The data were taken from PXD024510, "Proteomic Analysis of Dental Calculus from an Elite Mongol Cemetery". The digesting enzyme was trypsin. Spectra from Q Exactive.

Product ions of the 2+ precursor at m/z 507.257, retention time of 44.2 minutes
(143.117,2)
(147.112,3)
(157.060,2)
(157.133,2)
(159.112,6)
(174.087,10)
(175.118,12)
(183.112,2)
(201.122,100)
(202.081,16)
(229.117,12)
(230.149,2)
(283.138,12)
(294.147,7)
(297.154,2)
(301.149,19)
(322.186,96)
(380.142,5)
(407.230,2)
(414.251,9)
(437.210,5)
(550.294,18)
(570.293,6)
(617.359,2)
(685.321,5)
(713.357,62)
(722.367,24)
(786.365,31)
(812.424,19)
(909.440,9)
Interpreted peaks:
175.12  y1 +R
322.19  y2 +F
437.21  y3 +D
550.29  y4 +L
713.36  y5 +Y
812.42  y6 +V
202.08  b2 +NS
301.15  b3 +V
283.14  b3-H2O
174.09  a2
201.12  LD-CO internal
229.12  LD internal
Candidates:
* NSVYLDFR	0.99
Matched intensity: 76%
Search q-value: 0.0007
Stretches of unproven order: N1-S2